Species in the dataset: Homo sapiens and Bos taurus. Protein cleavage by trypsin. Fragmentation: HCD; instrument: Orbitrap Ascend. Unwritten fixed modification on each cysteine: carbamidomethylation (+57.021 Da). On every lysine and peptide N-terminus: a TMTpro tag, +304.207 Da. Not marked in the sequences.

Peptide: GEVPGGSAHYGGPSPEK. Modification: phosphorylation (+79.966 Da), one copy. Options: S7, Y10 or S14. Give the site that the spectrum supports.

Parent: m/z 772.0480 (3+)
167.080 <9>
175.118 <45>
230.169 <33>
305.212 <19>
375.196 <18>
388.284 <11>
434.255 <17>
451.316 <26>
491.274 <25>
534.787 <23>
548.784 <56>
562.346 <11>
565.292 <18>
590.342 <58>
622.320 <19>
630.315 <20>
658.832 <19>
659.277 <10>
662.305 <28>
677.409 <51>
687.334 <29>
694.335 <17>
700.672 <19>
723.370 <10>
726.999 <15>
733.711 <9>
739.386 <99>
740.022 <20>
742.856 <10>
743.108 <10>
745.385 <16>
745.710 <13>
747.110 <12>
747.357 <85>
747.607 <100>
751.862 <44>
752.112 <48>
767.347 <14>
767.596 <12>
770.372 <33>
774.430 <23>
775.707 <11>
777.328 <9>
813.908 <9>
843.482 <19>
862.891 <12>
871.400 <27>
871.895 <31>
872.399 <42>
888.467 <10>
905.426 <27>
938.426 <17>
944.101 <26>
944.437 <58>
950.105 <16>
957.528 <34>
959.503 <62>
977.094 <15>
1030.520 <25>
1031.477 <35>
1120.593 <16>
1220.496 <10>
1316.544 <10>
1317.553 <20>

site: S14 | peptide: GEVPGGSAHYGGPS[Phospho]PEK. The observation of b10^2+ at 630.315, b11^2+ at 658.832 and b12^2+ at 687.334 is consistent with S14 and inconsistent with Y10. b9^2+ at 548.784, b12^2+ at 687.334 and b8 at 959.503 can be matched with the modification on S14, but not with it on S7.

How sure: near certain, 99%
Peak assignments: 451.316 [y1] | 677.409 [y3] | 862.891 [y14^2+] | 491.274 [b2] | 590.342 [b3] | 888.467 [b7] | 959.503 [b8] | 548.784 [b9^2+] | 630.315 [b10^2+] | 658.832 [b11^2+] | 687.334 [b12^2+] | 843.482 [y5-98] | 957.528 [y7-98] | 1120.593 [y8-98] | 813.908 [y14-98^2+] | 770.372 [b14-98^2+] | 562.346 [a3] | 739.386 [p-98^3+] | 305.212 [whole tag]